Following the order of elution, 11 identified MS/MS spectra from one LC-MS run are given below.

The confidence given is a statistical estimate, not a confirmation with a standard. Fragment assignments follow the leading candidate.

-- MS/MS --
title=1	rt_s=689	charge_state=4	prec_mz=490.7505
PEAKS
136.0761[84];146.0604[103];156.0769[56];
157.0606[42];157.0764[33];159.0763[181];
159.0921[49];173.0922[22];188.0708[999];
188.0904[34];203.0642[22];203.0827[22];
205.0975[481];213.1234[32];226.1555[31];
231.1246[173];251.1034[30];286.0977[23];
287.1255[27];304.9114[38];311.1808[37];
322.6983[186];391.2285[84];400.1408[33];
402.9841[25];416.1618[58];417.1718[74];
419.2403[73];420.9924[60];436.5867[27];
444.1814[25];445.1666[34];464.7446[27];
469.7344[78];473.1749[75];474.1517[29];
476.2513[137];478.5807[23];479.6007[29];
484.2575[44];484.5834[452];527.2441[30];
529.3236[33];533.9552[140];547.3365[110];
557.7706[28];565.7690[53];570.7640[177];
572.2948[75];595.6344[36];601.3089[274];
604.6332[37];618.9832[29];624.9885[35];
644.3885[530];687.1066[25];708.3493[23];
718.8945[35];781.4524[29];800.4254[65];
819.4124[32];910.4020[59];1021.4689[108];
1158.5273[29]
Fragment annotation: {"Y immonium": 136.0761, "b2": 159.0763, "y5++": 322.6983, "y6++": 391.2285, "y3": 419.2403, "y11+++": 436.5867, "y12+++": 479.6007, "y4-H2O": 529.3236, "y13+++": 533.9552, "y4": 547.3365, "y14+++": 572.2948, "y15+++": 601.3089, "y16+++": 624.9885, "y5": 644.3885, "y12++": 718.8945, "y6": 781.4524, "y13++": 800.4254}
Sequence: SASDYENRAGKHPKFRP
Confidence: high
Modifications: none | Molecular formula: C85H130N28O26 | Protein: Uncharacterized protein (HERILL_LOCUS2912, A0A7R8YRP7) | Residues whose order the peaks leave open: N7-K11, F15-P17

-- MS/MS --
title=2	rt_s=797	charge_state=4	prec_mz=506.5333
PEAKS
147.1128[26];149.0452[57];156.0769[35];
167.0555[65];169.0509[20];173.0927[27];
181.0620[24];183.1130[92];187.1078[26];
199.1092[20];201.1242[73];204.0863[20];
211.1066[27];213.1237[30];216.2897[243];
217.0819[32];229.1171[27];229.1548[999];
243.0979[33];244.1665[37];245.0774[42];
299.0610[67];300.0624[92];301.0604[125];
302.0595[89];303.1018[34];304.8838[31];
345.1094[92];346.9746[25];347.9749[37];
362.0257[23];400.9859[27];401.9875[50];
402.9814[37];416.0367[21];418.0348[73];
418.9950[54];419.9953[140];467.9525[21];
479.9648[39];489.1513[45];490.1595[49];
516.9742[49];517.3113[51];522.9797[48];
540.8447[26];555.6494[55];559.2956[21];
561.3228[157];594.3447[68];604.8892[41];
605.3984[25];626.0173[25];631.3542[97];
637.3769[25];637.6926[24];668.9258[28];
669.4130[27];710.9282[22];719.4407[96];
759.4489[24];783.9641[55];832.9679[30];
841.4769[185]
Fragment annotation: {"b2": 243.0979, "y11+++": 479.9648, "y12+++": 522.9797, "y8++": 540.8447, "y13+++": 561.3228, "y14+++": 594.3447, "y9++": 604.8892, "y10++": 668.9258, "y11-NH3++": 710.9282, "y11++": 719.4407, "y12++": 783.9641, "y13-NH3++": 832.9679, "y13++": 841.4769}
Sequence: [Acetyl]-AEVDETQKKKRAFRKF
Confidence: fairly high
Modifications: acetylation on the N-terminus | Molecular formula: C90H147N27O26 | Protein: 40S ribosomal protein S15 (HERILL_LOCUS1329, A0A7R8YLZ1) | Residues whose order the peaks leave open: A1-E2, K9-F16

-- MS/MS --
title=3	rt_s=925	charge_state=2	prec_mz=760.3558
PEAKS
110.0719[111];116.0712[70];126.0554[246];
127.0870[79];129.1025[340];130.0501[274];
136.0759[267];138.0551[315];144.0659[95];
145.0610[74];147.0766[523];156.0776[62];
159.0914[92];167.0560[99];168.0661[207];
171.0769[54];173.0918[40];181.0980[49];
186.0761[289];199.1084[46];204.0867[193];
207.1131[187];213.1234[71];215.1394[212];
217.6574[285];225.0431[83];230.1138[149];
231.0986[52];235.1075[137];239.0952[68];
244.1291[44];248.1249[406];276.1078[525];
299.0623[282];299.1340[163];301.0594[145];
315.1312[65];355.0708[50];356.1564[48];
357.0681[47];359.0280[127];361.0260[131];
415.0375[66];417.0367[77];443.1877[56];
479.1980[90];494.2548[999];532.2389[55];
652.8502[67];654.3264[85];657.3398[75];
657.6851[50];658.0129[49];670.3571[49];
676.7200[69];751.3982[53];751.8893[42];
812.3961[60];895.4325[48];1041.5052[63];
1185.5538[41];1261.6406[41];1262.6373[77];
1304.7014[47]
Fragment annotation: {"y1-NH3": 130.0501, "Y immonium": 136.0759, "y1": 147.0766, "a2": 207.1131, "y2-H2O": 230.1138, "y2-NH3": 231.0986, "b2": 235.1075, "y2": 248.1249, "b6": 654.3264, "b8": 812.3961, "b9-H2O": 895.4325, "b10": 1041.5052, "b12": 1185.5538}
Sequence: YAGSKFSATQSGSTQ
Confidence: high
Modifications: none | Molecular formula: C64H98N18O25 | Protein: Fibroin heavy chain-like (HERILL_LOCUS12828, A0A7R8V2A5) | Residues whose order the peaks leave open: Y1-A2, G3-F6, S7-A8, T9-Q10, S11-G12

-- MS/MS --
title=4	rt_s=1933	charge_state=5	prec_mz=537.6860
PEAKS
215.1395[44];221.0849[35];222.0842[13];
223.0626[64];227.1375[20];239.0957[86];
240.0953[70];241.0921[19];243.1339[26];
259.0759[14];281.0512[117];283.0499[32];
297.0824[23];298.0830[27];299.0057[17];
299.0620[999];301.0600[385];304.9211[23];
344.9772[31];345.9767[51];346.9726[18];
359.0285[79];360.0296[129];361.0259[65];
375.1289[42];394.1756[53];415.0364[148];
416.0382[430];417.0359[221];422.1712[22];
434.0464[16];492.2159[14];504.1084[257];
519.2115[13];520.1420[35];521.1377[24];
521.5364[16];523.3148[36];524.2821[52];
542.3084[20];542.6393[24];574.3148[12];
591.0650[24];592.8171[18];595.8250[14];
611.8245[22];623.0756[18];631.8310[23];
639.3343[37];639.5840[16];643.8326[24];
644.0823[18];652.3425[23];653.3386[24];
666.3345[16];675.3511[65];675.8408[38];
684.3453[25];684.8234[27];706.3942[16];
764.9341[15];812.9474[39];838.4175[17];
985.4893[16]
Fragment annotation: {"a2": 215.1395, "b2": 243.1339, "y4": 524.2821, "y13+++": 542.3084, "y13+++ iso1": 542.6393, "y9++": 592.8171, "y5": 652.3425, "y13++": 812.9474, "y6": 838.4175, "y7": 985.4893}
Sequence: LEM[Oxidation]IGRNETPSKKAKFWQSYVR
Confidence: fairly high
Modifications: oxidation on M3 | Molecular formula: C120H190N34O34S | Protein: Myofilin (HERILL_LOCUS15006, A0A7R8V4S6) | Residues whose order the peaks leave open: L1-E2, M3-T9, P10-K13, A14-K15, S19-R22

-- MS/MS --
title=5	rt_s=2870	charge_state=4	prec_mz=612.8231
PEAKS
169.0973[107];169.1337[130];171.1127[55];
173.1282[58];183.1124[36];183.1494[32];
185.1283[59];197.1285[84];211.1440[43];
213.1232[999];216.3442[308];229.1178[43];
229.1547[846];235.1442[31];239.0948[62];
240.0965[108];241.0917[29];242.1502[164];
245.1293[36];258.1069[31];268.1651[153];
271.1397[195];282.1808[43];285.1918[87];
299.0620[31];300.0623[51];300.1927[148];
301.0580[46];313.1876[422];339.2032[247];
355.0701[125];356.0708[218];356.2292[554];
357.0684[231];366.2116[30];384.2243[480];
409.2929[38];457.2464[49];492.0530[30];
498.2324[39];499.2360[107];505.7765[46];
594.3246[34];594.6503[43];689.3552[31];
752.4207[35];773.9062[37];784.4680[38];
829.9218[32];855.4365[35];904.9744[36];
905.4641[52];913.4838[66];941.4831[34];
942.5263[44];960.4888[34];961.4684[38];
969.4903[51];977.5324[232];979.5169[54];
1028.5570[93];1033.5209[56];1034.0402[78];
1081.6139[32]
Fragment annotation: {"b2": 185.1283, "y2": 213.1232, "internal-VAP": 268.1651, "internal-PSK": 313.1876, "b17+++": 689.3552, "b6-NH3": 752.4207, "b13++": 773.9062, "b14++": 855.4365, "b15++": 904.9744, "b8-NH3": 960.4888, "b16++": 969.4903, "b8": 977.5324, "b17++": 1033.5209}
Sequence: AIEWIRAHPSKEQYVEQVAPP
Confidence: fairly high
Modifications: none | Molecular formula: C112H170N30O32 | Protein: Uncharacterized protein (HERILL_LOCUS5475, A0A7R8YSD0) | Residues whose order the peaks leave open: A1-I2, E3-H8, P9-Q13, V18-A19

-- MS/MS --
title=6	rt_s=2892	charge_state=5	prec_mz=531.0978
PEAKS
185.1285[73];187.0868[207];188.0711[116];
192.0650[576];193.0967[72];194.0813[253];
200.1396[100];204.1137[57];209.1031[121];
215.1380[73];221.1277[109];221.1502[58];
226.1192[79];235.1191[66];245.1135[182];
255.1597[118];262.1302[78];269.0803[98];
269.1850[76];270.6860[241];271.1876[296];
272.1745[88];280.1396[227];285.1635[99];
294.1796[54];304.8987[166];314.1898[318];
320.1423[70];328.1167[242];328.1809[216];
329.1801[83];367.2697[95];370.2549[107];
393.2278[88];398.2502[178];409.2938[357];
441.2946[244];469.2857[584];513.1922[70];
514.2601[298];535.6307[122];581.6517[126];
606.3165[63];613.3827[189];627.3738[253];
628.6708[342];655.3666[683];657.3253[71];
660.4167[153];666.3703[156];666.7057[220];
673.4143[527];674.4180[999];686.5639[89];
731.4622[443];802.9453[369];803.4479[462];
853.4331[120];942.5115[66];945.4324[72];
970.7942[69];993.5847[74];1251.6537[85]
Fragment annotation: {"internal-AAH": 280.1396, "b3": 285.1635, "b6++": 328.1809, "a4": 370.2549, "b4": 398.2502, "a5": 441.2946, "b5": 469.2857, "y13+++": 535.6307, "a6": 627.3738, "y16+++": 628.6708, "b6": 655.3666, "y5": 660.4167, "y17+++": 666.3703, "y17+++ iso1": 666.7057, "y6": 731.4622, "y13++": 802.9453, "y13++ iso1": 803.4479, "y16++": 942.5115, "y8": 993.5847, "y10": 1251.6537}
Sequence: GRALAWIAAHPQKEEYVAKPLRF
Confidence: fairly high
Modifications: none | Molecular formula: C124H191N35O30 | Protein: Pupal cuticle protein Edg-78E (HERILL_LOCUS13156, A0A7R8V1D0) | Residues whose order the peaks leave open: G1-A3, A8-H10, P11-K13, Y16-V17, K19-F23

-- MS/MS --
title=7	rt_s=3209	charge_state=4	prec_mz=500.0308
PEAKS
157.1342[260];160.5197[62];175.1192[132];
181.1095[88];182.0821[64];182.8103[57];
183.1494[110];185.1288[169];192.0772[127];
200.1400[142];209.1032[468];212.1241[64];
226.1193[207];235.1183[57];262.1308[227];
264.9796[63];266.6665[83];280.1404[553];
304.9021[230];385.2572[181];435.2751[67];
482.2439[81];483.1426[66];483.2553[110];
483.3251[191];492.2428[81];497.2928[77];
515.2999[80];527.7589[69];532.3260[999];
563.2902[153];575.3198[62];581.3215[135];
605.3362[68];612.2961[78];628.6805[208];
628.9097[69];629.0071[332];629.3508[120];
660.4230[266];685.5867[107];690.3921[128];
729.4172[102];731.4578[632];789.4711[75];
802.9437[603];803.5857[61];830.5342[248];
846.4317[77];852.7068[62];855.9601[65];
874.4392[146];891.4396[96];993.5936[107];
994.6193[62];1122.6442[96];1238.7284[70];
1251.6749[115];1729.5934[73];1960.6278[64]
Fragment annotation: {"a2": 157.1342, "internal-AH-CO": 181.1095, "b2": 185.1288, "internal-AK": 200.1400, "internal-AH": 209.1032, "internal-PQ": 226.1193, "internal-HP": 235.1183, "y4++": 266.6665, "internal-AAH": 280.1404, "y3": 435.2751, "internal-PQKE": 483.2553, "y8++": 497.2928, "y4-NH3": 515.2999, "y4": 532.3260, "y14+++": 581.3215, "y16+++": 628.6805, "y5": 660.4230, "y11++": 690.3921, "b7-NH3": 729.4172, "y6": 731.4578, "y13++": 802.9437, "y7": 830.5342, "y8": 993.5936, "y9": 1122.6442, "y10": 1251.6749}
Sequence: IAAHPQKEEYVAKPLRF
Confidence: high
Modifications: none | Molecular formula: C93H145N25O24 | Protein: Pupal cuticle protein Edg-78E (HERILL_LOCUS13156, A0A7R8V1D0) | Residues whose order the peaks leave open: P5-Q6, L15-F17

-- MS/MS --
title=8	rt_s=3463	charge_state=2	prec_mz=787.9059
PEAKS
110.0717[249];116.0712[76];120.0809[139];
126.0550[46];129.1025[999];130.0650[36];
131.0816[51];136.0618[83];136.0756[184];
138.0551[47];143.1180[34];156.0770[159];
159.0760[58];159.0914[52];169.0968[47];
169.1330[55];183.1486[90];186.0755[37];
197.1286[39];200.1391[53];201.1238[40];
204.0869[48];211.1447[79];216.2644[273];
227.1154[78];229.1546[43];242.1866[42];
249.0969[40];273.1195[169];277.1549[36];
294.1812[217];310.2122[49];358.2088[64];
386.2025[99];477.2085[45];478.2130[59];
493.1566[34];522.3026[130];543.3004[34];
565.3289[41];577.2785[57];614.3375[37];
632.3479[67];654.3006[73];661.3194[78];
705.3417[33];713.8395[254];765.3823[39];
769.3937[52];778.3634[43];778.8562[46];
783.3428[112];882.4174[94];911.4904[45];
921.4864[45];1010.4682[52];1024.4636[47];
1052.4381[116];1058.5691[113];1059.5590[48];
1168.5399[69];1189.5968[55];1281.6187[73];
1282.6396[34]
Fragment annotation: {"H immonium": 110.0717, "F immonium": 120.0809, "a2": 131.0816, "b2": 159.0760, "b3": 273.1195, "y2-NH3": 277.1549, "y2": 294.1812, "a4": 358.2088, "b4": 386.2025, "y5": 565.3289, "b6": 654.3006, "b7": 783.3428, "b8": 882.4174, "y8": 921.4864, "b9": 1010.4682, "y9": 1058.5691, "b11": 1168.5399, "y10": 1189.5968, "b12": 1281.6187}
Sequence: SANLMHEVQTGLKF
Confidence: high
Modifications: none | Molecular formula: C69H111N19O21S | Protein: L-lactate dehydrogenase (HERILL_LOCUS6415, A0A7R8UMX3) | Residues whose order the peaks leave open: S1-A2, T10-G11, K13-F14

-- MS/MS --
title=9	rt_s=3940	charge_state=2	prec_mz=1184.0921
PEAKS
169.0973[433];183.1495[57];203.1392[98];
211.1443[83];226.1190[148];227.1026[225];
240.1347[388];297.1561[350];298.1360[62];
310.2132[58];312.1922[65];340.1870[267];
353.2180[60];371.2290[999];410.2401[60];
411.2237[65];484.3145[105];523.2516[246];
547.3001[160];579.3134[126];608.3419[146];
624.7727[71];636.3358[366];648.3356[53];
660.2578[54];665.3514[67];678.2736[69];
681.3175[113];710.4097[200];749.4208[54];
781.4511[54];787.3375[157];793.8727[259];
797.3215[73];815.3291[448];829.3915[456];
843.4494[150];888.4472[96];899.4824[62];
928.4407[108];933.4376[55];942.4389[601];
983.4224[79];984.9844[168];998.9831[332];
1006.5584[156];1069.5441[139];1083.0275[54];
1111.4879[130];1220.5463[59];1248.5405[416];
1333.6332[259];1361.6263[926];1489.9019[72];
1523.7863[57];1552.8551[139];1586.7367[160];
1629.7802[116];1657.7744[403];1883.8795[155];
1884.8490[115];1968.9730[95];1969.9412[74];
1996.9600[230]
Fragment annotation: {"internal-PA": 169.0973, "internal-LP-CO": 183.1495, "y2": 203.1392, "internal-LP": 211.1443, "internal-PQ": 226.1190, "internal-PE": 227.1026, "internal-PAA": 240.1347, "internal-PQA": 297.1561, "internal-PEI": 340.1870, "y4-H2O": 353.2180, "y4": 371.2290, "internal-LPQA": 410.2401, "internal-APEI": 411.2237, "y5": 484.3145, "internal-PQAPE": 523.2516, "internal-PAGAHL": 547.3001, "internal-PEIPAA": 579.3134, "b13++": 624.7727, "internal-PQAPEI": 636.3358, "b7-H2O": 660.2578, "b7": 678.2736, "b14++": 681.3175, "y7": 710.4097, "y8": 781.4511, "a8": 787.3375, "b16++": 793.8727, "b8-H2O": 797.3215, "b8": 815.3291, "b17++": 829.3915, "b19-H2O++": 933.4376, "b19++": 942.4389, "b10": 983.4224, "b20++": 998.9831, "y10": 1006.5584, "b22++": 1083.0275, "b12": 1111.4879, "a13": 1220.5463, "b13": 1248.5405, "a14": 1333.6332, "b14": 1361.6263, "y16": 1552.8551, "b16": 1586.7367, "a17": 1629.7802, "b17": 1657.7744, "b19": 1883.8795, "a20": 1968.9730, "b20": 1996.9600}
Sequence: TADADGFHPAGAHLPQAPEIPAAI
Confidence: fairly high
Modifications: none | Molecular formula: C106H159N29O33 | Protein: Uncharacterized protein (HERILL_LOCUS5467, A0A7R8ULW8) | Residues whose order the peaks leave open: T1-F7, P9-A10, G11-A12, P15-Q16, P18-E19, P21-A22, A23-I24

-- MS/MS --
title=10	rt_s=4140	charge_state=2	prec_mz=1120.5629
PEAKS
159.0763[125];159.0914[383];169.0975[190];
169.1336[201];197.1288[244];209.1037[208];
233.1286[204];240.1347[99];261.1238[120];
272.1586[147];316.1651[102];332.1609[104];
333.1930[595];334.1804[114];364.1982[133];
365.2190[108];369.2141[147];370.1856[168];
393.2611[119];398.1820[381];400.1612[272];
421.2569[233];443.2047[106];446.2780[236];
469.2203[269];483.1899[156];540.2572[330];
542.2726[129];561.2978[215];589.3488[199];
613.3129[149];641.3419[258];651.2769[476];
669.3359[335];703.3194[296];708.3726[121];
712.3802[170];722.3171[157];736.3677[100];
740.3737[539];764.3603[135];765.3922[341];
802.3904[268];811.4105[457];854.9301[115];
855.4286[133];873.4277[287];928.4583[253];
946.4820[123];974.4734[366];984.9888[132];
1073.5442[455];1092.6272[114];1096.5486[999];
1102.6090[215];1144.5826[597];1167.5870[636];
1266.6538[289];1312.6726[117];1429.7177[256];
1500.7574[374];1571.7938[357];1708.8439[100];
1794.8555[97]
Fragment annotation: {"b2": 159.0763, "W immonium": 159.0914, "internal-AP": 169.0975, "internal-HA": 209.1037, "internal-PY-CO": 233.1286, "internal-APA": 240.1347, "internal-PY": 261.1238, "b3": 272.1586, "y2-NH3": 316.1651, "internal-PAY": 332.1609, "y2": 333.1930, "b4": 369.2141, "internal-PYH": 398.1820, "internal-YHAA": 443.2047, "y3": 446.2780, "internal-PYHA": 469.2203, "internal-YGFD": 483.1899, "internal-PYHAA": 540.2572, "a6": 641.3419, "internal-PAYGFD": 651.2769, "b6": 669.3359, "internal-PYHAAY": 703.3194, "y5": 708.3726, "a7": 712.3802, "b7": 740.3737, "y6": 765.3922, "b8": 811.4105, "y15++": 854.9301, "y15++ iso1": 855.4286, "y7": 928.4583, "a9": 946.4820, "b9": 974.4734, "y17++": 984.9888, "b10": 1073.5442, "y9": 1096.5486, "b11": 1144.5826, "y10": 1167.5870, "y11": 1266.6538, "b13": 1312.6726, "y12": 1429.7177, "y13": 1500.7574, "y14": 1571.7938, "y15": 1708.8439, "b17": 1794.8555}
Sequence: SALPYHAAYVAPAYGFDLWK
Confidence: high
Modifications: none | Molecular formula: C110H150N24O27 | Protein: Uncharacterized protein (HERILL_LOCUS4050, A0A7R8UHV2) | Residues whose order the peaks leave open: S1-A2, P12-A13, F16-D17, W19-K20

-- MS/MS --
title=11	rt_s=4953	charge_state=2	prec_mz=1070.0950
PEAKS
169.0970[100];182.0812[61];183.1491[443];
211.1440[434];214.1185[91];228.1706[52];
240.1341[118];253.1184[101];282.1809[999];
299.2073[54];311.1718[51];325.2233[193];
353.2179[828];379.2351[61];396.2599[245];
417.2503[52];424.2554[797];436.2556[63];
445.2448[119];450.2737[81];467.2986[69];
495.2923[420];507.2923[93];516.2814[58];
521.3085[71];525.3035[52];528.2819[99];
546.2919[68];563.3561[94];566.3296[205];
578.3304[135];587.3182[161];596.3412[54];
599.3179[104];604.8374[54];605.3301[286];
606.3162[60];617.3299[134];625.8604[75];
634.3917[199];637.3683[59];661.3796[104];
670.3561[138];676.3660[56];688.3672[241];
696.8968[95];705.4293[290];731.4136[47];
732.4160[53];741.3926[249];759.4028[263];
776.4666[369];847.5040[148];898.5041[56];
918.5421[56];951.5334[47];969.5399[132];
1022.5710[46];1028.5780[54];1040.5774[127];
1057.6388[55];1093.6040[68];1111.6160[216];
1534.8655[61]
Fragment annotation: {"y1": 182.0812, "internal-AAA": 214.1185, "b3": 240.1341, "y2": 253.1184, "internal-APL": 282.1809, "internal-AAAP": 311.1718, "a4": 325.2233, "b4": 353.2179, "a5": 396.2599, "b5": 424.2554, "internal-PLAY": 445.2448, "internal-PLAAP": 450.2737, "internal-PLAAAP": 521.3085, "internal-PLAYT": 546.2919, "internal-PLAAPL": 563.3561, "b6": 587.3182, "y6": 605.3301, "internal-PLAYTA": 617.3299, "b7-H2O": 670.3561, "y7": 676.3660, "b7": 688.3672, "a8": 731.4136, "b8-H2O": 741.3926, "b8": 759.4028, "b10-H2O": 951.5334, "b10": 969.5399, "b11-H2O": 1022.5710, "y11": 1028.5780, "b11": 1040.5774, "b12-H2O": 1093.6040, "b12": 1111.6160, "b17": 1534.8655}
Sequence: AAPLAYTAPLAAPLAAAPIAAAY
Confidence: high
Modifications: none | Molecular formula: C102H159N23O27 | Protein: Cuticle protein 16.5 (HERILL_LOCUS5703, A0A7R8YRB6) | Residues whose order the peaks leave open: A1-P3, P9-L10, P13-A16, P18-A21

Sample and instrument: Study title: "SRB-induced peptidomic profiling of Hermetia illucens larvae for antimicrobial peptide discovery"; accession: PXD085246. Species sampled: Hermetia illucens. The study looks for antimicrobial peptides that black soldier fly larvae make when challenged with the sulfate-reducing bacterium Desulfovibrio vulgaris. Fifth-instar larvae injected with D. vulgaris were compared with untreated control larvae by peptidomics, and upregulated peptides were screened as antimicrobial candidates. Whole larvae collected 24 h after injection were ground in liquid nitrogen and lysed in 8 M urea with protease inhibitor, sonicated and centrifuged; peptides were collected by ultrafiltration and analysed by EASY-nLC 1200 nanoLC-MS/MS on a Q Exactive HF-X. Conditions of this sample: material: whole larvae; time: fifth-instar larvae, 24 h after challenge; treatment: untreated control; extract: 8 M urea lysate, ultrafiltration filtrate (peptides). Peptides analyzed as is, no protease digest. The mass spectrometer used was Q Exactive HF-X, with HCD as the fragmentation method.